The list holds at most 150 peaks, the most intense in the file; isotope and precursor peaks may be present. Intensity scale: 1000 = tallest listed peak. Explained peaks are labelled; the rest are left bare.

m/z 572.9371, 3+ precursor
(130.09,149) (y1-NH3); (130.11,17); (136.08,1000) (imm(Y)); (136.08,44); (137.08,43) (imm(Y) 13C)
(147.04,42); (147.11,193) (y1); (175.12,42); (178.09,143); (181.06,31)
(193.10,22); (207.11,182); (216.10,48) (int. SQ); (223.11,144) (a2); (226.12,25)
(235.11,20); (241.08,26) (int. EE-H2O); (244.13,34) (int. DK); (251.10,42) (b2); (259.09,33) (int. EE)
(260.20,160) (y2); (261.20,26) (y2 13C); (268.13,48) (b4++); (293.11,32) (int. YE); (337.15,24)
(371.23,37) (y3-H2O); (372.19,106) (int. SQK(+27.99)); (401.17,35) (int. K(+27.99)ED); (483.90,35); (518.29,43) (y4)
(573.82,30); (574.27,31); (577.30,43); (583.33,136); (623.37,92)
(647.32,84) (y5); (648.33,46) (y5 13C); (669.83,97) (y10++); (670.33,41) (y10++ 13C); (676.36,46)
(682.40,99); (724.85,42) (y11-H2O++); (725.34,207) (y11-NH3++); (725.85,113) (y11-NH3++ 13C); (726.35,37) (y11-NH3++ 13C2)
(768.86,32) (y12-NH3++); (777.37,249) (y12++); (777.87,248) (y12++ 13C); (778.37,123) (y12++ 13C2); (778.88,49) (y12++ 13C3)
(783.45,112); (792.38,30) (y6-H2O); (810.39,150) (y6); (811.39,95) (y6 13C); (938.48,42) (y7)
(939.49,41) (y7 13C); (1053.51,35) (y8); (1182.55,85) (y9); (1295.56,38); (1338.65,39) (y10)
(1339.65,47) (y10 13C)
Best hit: YSQK(+27.99)EDKYEEEIK
Confidence in the match: strong, 90%
Other possibilities: none in contention
Chemical formula: C75H113N17O29
Theoretical neutral mass: 1715.7890 Da
Explained intensity: 77%
Cleavages seen: 11 of 12
Measured neutral mass: 1715.789 Da

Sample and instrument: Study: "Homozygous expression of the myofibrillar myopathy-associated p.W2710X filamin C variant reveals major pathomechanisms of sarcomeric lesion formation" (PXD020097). Source species: Mus musculus. The study examines homozygous knock-in mice carrying the myofibrillar myopathy-associated filamin C p.W2711X truncation to uncover mechanisms of sarcomeric lesion formation. Type I and type II fibers were laser-microdissected from soleus muscle of homozygous and wild-type mice and compared by label-free spectral-counting proteomics. Conditions of this sample: material: soleus muscle fiber sarcoplasm, laser-microdissected; extract: tryptic digest. Cleaved with trypsin. The instrument in this experiment was Q Exactive.